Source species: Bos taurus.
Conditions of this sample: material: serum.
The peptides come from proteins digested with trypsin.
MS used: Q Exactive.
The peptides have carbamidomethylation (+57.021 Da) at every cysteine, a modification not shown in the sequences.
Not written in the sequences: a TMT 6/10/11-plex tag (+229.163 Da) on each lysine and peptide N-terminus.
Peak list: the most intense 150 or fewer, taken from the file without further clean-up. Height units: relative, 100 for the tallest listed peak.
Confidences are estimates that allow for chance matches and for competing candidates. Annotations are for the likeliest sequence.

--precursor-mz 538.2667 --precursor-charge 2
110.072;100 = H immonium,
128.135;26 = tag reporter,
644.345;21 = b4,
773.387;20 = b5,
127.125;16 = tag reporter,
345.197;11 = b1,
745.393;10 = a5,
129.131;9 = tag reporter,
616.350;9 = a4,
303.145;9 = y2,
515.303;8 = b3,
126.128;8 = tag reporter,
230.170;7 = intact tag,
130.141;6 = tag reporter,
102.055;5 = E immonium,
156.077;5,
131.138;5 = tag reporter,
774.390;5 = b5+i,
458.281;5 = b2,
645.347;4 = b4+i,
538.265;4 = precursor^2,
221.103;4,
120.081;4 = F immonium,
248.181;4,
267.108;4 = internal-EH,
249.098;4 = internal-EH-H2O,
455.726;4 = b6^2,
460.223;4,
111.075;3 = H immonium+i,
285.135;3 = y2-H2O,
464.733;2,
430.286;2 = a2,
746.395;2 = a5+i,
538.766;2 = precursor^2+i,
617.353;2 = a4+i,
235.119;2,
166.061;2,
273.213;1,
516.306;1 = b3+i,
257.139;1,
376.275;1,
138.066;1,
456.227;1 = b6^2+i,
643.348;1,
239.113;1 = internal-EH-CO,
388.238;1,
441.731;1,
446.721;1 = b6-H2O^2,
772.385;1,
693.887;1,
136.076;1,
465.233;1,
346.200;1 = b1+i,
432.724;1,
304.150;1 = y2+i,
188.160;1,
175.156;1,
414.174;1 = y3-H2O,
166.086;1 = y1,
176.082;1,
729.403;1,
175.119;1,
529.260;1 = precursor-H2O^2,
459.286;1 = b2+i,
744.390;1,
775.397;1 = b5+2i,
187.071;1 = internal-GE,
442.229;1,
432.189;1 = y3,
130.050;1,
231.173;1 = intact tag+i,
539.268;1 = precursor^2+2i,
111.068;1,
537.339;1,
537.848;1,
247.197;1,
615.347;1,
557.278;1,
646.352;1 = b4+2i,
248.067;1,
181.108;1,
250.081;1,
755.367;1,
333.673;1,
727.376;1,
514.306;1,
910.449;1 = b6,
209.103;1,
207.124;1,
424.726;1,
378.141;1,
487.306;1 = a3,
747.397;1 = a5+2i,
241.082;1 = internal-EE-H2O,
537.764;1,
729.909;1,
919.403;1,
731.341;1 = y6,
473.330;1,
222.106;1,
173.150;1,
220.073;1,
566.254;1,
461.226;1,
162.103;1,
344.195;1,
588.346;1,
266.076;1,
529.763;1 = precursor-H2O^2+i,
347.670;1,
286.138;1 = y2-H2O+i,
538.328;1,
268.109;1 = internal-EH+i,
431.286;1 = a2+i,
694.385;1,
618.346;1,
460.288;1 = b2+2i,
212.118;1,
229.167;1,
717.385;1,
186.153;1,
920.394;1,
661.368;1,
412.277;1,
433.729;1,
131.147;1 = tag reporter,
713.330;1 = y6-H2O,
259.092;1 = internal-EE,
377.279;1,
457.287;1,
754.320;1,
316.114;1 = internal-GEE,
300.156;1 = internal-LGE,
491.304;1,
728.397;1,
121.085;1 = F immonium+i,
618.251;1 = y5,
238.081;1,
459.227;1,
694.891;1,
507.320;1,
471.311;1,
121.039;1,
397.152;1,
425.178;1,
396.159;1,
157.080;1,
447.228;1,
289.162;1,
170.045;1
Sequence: DLGEEHF, 0.98
Mods: only the fixed ones | Intensity explained: 84% | Bond coverage: 6 of 6 | Termini: one end was not made by the enzyme | Order not shown by the fragments: none